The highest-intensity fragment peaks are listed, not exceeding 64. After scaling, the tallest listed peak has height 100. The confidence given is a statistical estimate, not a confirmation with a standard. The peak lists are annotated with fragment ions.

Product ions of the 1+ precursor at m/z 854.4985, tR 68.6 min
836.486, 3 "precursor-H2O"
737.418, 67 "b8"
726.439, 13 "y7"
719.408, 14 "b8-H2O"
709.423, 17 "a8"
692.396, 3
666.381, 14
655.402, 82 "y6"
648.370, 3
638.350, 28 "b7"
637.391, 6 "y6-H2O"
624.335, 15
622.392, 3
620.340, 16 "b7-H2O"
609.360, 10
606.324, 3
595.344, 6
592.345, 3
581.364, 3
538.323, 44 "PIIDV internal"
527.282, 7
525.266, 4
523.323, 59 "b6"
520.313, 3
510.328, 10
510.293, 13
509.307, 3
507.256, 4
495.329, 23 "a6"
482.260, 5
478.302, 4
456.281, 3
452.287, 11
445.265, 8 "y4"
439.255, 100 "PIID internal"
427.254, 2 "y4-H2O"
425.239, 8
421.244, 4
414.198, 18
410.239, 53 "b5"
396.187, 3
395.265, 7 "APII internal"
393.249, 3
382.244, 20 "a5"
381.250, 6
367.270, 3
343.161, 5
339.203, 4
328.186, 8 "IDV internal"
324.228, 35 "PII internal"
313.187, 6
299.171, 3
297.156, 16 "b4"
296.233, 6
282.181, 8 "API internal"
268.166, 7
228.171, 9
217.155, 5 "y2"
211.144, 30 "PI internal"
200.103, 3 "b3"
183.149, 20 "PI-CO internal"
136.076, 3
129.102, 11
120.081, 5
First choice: GAAPIIDVV (prob. 99%)
Modified residues: none; Calculated monoisotopic mass: 853.4909 Da; Precursor error: +0.4 ppm; Explained intensity: 75%; Backbone bonds with an ion: 7 of 8; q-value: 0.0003; Species: Homo sapiens; Stretches of unproven order: G1-A2

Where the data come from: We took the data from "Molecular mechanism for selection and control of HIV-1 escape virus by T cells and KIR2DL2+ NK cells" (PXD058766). The study's record names Homo sapiens and Human immunodeficiency virus 1. Conditions of this sample: strain: CD4.221-C*12:02; material: B lymphoblastoid cells; treatment: HIV-1 NL4-3 PolV472A infection; genotype: virus Pol V472A mutant; time: 3 days post infection; extract: HLA class I peptides (W6/32 immunoprecipitation); fraction: even fraction pool. Measurement was carried out with no protease digestion. Mass spectrometer used: Q Exactive HF.